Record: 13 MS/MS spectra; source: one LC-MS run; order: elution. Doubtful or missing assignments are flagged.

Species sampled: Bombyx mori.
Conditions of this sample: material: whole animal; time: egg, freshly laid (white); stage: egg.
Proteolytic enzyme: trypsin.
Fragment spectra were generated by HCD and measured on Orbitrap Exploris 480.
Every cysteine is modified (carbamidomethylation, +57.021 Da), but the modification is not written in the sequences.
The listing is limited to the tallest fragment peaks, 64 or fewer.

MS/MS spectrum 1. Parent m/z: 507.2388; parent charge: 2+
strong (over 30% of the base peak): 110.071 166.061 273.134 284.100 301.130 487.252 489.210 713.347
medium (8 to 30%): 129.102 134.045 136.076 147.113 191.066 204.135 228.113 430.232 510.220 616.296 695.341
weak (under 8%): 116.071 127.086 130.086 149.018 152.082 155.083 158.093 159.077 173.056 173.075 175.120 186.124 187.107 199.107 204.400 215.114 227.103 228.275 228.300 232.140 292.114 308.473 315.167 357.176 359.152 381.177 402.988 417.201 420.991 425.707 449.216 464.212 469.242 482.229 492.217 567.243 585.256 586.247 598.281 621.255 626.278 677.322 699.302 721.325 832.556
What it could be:
#1 YHPEGPEGK 0.99
Calculated monoisotopic mass: 1012.4614 Da; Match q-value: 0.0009; Protein's organism: Bombyx mori; Neutral mass: 1012.463 Da; Order not shown by the fragments: P6-E7
Assigned peaks:
110.071  H immonium
127.086  int GP-CO
129.102  y1-H2O
130.086  y1-NH3
136.076  Y immonium
147.113  y1
155.083  int GP
186.124  y2-H2O
187.107  y2-NH3
199.107  int PE-CO
204.135  y2
227.103  int PE
273.134  a2
301.130  b2
315.167  y3-H2O
357.176  y7^2
381.177  int PEGP
425.707  y8^2
430.232  y4
469.242  y5-H2O
487.252  y5
510.220  int PEGPE
567.243  int PEGPEG
598.281  y6-H2O
616.296  y6
695.341  y7-H2O
713.347  y7

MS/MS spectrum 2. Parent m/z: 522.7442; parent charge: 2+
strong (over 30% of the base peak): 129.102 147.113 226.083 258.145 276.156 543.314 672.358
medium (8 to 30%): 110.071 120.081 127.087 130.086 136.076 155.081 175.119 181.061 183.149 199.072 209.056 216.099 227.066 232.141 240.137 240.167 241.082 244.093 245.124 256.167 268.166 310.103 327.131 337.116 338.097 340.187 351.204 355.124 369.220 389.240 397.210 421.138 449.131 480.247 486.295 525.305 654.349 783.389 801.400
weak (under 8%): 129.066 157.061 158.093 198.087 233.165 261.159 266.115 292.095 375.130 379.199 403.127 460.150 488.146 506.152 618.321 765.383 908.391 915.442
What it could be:
#1 ENEEGPIEK 0.99
Calculated monoisotopic mass: 1043.4771 Da; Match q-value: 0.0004; Protein's organism: Bombyx mori; Neutral mass: 1043.474 Da; Order not shown by the fragments: none
Assigned peaks:
127.087  int GP-CO
129.102  y1-H2O
130.086  y1-NH3
147.113  y1
155.081  int GP
216.099  a2
226.083  b2-H2O
227.066  b2-NH3
244.093  b2
258.145  y2-H2O
268.166  int GPI
276.156  y2
340.187  int PIE
355.124  b3-H2O
389.240  y3
397.210  int EGPI
486.295  y4
525.305  y5-H2O
543.314  y5
654.349  y6-H2O
672.358  y6
783.389  y7-H2O
801.400  y7
915.442  y8

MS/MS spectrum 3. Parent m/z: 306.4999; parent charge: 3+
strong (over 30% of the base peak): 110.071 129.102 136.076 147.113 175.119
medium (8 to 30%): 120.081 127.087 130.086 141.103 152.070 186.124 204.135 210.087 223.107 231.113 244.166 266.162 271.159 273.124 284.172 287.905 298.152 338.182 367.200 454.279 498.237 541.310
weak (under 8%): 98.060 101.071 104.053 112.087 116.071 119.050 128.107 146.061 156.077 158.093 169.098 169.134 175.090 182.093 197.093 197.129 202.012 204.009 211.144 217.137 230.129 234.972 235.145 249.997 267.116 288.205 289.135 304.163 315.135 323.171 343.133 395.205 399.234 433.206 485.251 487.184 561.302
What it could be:
#1 NVYSGIHK 0.95
Calculated monoisotopic mass: 916.4767 Da; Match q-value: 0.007; Protein's organism: Bombyx mori; Neutral mass: 916.478 Da; Order not shown by the fragments: N1-Y3, G5-I6
Assigned peaks:
110.071  H immonium
129.102  y1-H2O
130.086  y1-NH3
136.076  Y immonium
147.113  y1
186.124  a2
197.093  b2-NH3
266.162  y2-H2O
271.159  y5^2
284.172  y2
395.205  int SGIH
454.279  y4
541.310  y5

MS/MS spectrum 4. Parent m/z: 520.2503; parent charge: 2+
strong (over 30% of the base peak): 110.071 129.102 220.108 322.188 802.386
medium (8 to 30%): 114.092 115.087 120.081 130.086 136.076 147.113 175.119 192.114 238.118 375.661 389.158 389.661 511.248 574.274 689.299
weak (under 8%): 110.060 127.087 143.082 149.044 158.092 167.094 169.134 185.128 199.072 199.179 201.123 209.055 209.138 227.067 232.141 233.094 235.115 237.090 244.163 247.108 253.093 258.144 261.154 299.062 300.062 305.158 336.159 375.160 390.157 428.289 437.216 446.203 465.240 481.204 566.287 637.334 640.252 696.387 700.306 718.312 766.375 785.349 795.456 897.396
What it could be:
#1 AAMEATGFNK 0.90
Calculated monoisotopic mass: 1038.4804 Da; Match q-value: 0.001; Protein's organism: Bombyx mori; Neutral mass: 1038.486 Da; Order not shown by the fragments: G7-F8
Assigned peaks:
115.087  a2
120.081  F immonium
129.102  y1-H2O
130.086  y1-NH3
143.082  b2
147.113  y1
261.154  y2
465.240  y4
511.248  p-H2O^2
566.287  y5
637.334  y6
766.375  y7
897.396  y8

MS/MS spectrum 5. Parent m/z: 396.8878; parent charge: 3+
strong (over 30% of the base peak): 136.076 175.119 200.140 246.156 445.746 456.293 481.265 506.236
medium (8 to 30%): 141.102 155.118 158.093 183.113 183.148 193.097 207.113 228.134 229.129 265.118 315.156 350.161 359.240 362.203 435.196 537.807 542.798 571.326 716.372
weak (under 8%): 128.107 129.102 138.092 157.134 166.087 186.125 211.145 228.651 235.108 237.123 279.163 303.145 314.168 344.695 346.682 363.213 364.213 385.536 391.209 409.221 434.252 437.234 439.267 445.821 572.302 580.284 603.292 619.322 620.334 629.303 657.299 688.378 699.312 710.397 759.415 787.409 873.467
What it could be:
#1 NLAYRDPIAR 0.99
Calculated monoisotopic mass: 1187.6411 Da; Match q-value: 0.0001; Neutral mass: 1187.642 Da; Order not shown by the fragments: none
Assigned peaks:
136.076  Y immonium
158.093  y1-NH3
175.119  y1
183.148  int PI-CO
200.140  a2
207.113  int AY-CO
211.145  int PI
228.134  b2
228.651  y4^2
229.129  y2-NH3
235.108  int AY
246.156  y2
359.240  y3
364.213  y6^2
391.209  p-NH3^3
435.196  int YRD
437.234  y7-NH3^2
439.267  y4-NH3
445.746  y7^2
456.293  y4
481.265  y8^2
506.236  int AYRD
537.807  y9^2
571.326  y5
710.397  y6-NH3
873.467  y7-NH3

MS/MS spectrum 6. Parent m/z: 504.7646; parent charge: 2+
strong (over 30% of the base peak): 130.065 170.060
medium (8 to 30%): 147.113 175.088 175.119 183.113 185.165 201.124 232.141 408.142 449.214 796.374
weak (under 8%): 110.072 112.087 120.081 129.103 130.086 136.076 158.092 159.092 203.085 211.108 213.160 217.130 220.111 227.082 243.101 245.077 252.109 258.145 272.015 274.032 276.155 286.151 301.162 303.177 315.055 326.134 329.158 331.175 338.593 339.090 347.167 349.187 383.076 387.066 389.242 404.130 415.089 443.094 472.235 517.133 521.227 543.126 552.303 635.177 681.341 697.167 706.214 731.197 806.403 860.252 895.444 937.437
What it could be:
#1 LVDEYLEK 0.99
Calculated monoisotopic mass: 1007.5175 Da; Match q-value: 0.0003; Neutral mass: 1007.515 Da; Order not shown by the fragments: none
Assigned peaks:
129.103  y1-H2O
130.086  y1-NH3
136.076  Y immonium
147.113  y1
185.165  a2
213.160  b2
258.145  y2-H2O
276.155  y2
389.242  y3
552.303  y4
681.341  y5
796.374  y6
895.444  y7

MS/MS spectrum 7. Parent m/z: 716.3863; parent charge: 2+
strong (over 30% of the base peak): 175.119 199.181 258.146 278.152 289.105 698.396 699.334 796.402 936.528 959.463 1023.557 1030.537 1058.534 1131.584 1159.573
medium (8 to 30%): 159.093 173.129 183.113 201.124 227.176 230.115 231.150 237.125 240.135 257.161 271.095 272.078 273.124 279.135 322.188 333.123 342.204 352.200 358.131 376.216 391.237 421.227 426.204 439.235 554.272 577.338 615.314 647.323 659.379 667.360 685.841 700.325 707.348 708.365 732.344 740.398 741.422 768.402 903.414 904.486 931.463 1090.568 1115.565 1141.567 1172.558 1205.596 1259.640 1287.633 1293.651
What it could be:
#1 ILDWYVEHTKK 0.90
Calculated monoisotopic mass: 1430.7558 Da; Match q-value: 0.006; Protein's organism: Bombyx mori; Neutral mass: 1430.758 Da; Order not shown by the fragments: V6-K11
Assigned peaks:
159.093  W immonium
199.181  a2
227.176  b2
342.204  b3
741.422  y6
904.486  y7
1090.568  y8
1205.596  y9
Another precursor seems to contribute: RYAYIEYVTQK, 2+, precursor 717.37. Ions: b4 554.272, b5 667.360, b6 796.402, b7 959.463, b8 1058.534, b9 1159.573, b10 1287.633

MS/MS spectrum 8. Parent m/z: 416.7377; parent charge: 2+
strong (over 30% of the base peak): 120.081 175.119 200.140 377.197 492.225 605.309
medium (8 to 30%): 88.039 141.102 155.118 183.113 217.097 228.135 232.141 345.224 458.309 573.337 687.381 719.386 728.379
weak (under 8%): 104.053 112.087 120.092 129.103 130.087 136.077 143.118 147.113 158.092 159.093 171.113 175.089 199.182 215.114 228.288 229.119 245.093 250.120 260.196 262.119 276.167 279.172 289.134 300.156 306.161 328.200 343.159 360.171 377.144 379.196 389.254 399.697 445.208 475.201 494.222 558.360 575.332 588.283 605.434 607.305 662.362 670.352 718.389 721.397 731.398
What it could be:
#1 LGSWITR 0.90
Calculated monoisotopic mass: 831.4603 Da; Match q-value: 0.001; Protein's organism: Bombyx mori; Neutral mass: 831.461 Da; Order not shown by the fragments: none
Assigned peaks:
112.087  R-NH3 immonium
143.118  a2
158.092  y1-NH3
159.093  W immonium
171.113  b2
175.119  y1
276.167  y2
389.254  y3
575.332  y4
662.362  y5
719.386  y6
Another precursor seems to contribute: FNDLLGR, 2+, precursor 417.73. Ions: y2 232.141, b2 262.119, y3 345.224, b3 377.144, y4 458.309, y5 573.337, y6 687.381

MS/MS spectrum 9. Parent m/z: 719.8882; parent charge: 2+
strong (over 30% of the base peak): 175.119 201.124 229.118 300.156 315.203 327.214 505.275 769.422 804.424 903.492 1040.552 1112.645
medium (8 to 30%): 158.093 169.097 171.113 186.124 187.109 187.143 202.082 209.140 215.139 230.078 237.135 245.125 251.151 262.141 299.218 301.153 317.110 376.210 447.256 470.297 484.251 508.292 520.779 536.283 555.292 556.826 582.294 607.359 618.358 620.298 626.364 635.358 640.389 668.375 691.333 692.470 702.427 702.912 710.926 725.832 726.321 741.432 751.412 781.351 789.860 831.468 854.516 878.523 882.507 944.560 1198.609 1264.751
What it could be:
#1 DIAVHVLADGVSSR 0.99
Calculated monoisotopic mass: 1437.7576 Da; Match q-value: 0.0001; Protein's organism: Bombyx mori; Neutral mass: 1437.762 Da; Order not shown by the fragments: D1-I2, G10-S13
Assigned peaks:
158.093  y1-NH3
175.119  y1
201.124  a2
229.118  b2
245.125  y2-NH3
300.156  b3
505.275  y5
508.292  a5
520.779  y10^2
536.283  b5
607.359  a6
620.298  y6
635.358  b6
691.333  y7
804.424  y8
903.492  y9
1040.552  y10

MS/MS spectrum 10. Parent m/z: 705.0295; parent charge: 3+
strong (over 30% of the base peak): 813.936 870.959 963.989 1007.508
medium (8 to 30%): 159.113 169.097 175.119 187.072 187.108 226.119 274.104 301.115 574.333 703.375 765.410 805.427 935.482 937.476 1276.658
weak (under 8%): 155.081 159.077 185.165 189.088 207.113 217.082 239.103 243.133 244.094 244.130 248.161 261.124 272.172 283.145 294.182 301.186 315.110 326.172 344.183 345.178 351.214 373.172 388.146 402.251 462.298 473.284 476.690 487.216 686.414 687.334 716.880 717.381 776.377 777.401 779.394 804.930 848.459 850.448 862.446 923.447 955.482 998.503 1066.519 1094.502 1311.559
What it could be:
#1 VSGENPPRPIESFETANLR 0.50
#2 VSGENPPRPLESFETANLR 0.50
Leucine and isoleucine cannot be told apart here.
Neutral mass: 2112.067 Da
Assigned peaks, taking the likeliest candidate:
159.077  int GE-CO
159.113  a2
169.097  b2-H2O
175.119  y1
187.072  int GE
187.108  b2
189.088  int ES-CO
217.082  int ES
226.119  b3-H2O
243.133  int IE
244.094  int EN
244.130  b3
274.104  int SGE
301.115  int GEN
345.178  a4
351.214  int PPR
373.172  b4
388.146  int SGEN
402.251  y3
473.284  y4
487.216  b5
574.333  y5
703.375  y6
716.880  y12^2
717.381  y12^2+i
765.410  y13^2
804.930  y14-H2O^2
805.427  y14-NH3^2
813.936  y14^2
850.448  y7
862.446  y15-NH3^2
870.959  y15^2
935.482  y16^2
937.476  y8
955.482  y17-NH3^2
963.989  y17^2
998.503  y18-H2O^2
1007.508  y18^2
1066.519  y9
1276.658  y11

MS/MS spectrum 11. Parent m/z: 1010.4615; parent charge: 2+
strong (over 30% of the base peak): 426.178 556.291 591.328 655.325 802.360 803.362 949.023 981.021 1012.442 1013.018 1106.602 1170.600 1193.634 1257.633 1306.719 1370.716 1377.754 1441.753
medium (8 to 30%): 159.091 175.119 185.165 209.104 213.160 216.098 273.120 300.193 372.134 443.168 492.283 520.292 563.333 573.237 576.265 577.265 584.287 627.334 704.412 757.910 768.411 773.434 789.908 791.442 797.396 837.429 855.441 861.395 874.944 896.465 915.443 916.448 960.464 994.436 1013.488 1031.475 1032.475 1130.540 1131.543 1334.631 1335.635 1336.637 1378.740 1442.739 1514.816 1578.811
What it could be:
#1 NTGAEDVGFVDIPEGDEQK 0.90
Calculated monoisotopic mass: 2018.9069 Da; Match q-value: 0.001; Neutral mass: 2018.908 Da; Order not shown by the fragments: N1-T2, A4-D11, P13-E14, G15-K19
Assigned peaks:
216.098  b2
273.120  b3
576.265  y5
802.360  y7
915.443  y8

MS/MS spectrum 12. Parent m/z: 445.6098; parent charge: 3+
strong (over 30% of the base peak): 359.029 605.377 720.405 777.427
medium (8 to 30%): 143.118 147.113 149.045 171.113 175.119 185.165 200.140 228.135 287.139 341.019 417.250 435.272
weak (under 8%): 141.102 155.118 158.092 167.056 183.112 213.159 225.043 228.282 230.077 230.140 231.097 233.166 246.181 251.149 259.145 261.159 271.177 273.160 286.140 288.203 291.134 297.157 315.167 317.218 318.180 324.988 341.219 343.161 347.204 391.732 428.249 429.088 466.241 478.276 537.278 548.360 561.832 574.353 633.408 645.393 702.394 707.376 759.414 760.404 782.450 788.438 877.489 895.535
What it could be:
#1 VINLLHAASVAVK 0.90
Calculated monoisotopic mass: 1333.8082 Da; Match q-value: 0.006; Protein's organism: Bombyx mori; Neutral mass: 1333.808 Da; Order not shown by the fragments: V1-I2, N3-L4, A8-V10
Assigned peaks:
147.113  y1
185.165  a2
213.159  b2
246.181  y2
317.218  y3
391.732  y8^2
561.832  y11^2
574.353  y6
645.393  y7
782.450  y8
895.535  y9
Another precursor seems to contribute: LGDGLFLR, 2+, precursor 445.76. Ions: b2 171.113, y1 175.119, b3 286.140, y2 288.203, b4 343.161, y3 435.272, y5 605.377, y6 720.405, y7 777.427

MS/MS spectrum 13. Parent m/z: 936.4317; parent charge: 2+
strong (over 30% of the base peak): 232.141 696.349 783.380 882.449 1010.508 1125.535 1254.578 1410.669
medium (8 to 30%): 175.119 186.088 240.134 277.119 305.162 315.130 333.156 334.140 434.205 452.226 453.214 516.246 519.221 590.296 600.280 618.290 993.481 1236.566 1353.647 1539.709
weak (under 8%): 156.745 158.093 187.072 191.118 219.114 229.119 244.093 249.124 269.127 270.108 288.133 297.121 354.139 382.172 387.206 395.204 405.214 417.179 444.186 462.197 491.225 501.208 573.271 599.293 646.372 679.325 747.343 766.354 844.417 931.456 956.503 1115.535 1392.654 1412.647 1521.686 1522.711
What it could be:
#1 GGAFEGVEDQVSPFGYGR 0.99
Calculated monoisotopic mass: 1870.8486 Da; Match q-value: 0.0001; Protein's organism: Bombyx mori; Neutral mass: 1870.849 Da; Order not shown by the fragments: G1-A3
Assigned peaks:
158.093  a3
175.119  y1
186.088  b3
187.072  int EG
191.118  int AF-CO
219.114  int AF
229.119  int VE
232.141  y2
244.093  int DQ
249.124  int FE-CO
277.119  int FE
305.162  a4
333.156  b4
334.140  int FEG
395.204  y3
434.205  a5
444.186  b5-H2O
452.226  y4
462.197  b5
491.225  a6
501.208  b6-H2O
519.221  b6
590.296  a7
599.293  y5
600.280  b7-H2O
618.290  b7
679.325  y6-NH3
696.349  y6
766.354  y7-NH3
783.380  y7
882.449  y8
993.481  y9-NH3
1010.508  y9
1125.535  y10
1236.566  y11-H2O
1254.578  y11
1353.647  y12
1392.654  y13-H2O
1410.669  y13
1539.709  y14